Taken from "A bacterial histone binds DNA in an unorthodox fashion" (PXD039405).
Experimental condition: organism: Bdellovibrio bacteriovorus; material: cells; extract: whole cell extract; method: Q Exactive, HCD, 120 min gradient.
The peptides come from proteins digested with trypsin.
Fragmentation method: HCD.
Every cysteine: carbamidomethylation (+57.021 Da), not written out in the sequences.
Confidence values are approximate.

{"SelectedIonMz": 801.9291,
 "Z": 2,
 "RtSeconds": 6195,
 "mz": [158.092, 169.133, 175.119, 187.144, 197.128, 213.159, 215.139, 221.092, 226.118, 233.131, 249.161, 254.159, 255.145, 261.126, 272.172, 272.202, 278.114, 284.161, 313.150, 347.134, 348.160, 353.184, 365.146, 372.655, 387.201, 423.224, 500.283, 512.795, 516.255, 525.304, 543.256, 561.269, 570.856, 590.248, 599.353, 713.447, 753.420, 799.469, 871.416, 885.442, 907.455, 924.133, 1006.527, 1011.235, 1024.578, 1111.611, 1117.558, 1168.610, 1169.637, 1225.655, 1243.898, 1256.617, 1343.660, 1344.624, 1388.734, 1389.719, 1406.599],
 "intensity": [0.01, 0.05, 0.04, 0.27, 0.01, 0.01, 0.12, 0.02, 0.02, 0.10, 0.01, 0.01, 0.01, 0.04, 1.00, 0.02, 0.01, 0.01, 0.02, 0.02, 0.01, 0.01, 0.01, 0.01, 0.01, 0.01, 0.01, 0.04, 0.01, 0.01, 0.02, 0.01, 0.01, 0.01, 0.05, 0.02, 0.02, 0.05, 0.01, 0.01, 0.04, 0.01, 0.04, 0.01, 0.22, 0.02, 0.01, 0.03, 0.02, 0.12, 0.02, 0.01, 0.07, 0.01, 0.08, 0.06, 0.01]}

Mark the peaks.
175.119 -> y1 +R; 272.172 -> y2 +P; 387.201 -> y3 +D; 500.283 -> y4 +L; 599.353 -> y5 +V; 799.469 -> y7 +SI; 1024.578 -> y9 +PQ; 512.795 -> y9^2; 1111.611 -> y10 +S; 1225.655 -> y12 +GG; 215.139 -> b2 +TI; 158.092 -> y1-NH3; 254.159 -> y2-H2O; 255.145 -> y2-NH3; 197.128 -> b2-H2O; 561.269 -> b6-H2O; 187.144 -> a2; 213.159 -> internal IV; 221.092 -> internal YG; 226.118 -> internal PQ; 278.114 -> internal YGG; 313.150 -> internal SPQ; 365.146 -> internal YGGS; 525.304 -> internal PQSIV

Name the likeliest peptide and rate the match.
TIYGGSPQSIVLDPR (prob. 99%)
Further peaks fit a co-eluting peptide: M[Oxidation]ISSYVGENALFEK [z=2] - 261.126 -> b2; 348.160 -> b3; 423.224 -> y3; 907.455 -> y8; 1006.527 -> y9; 1256.617 -> y11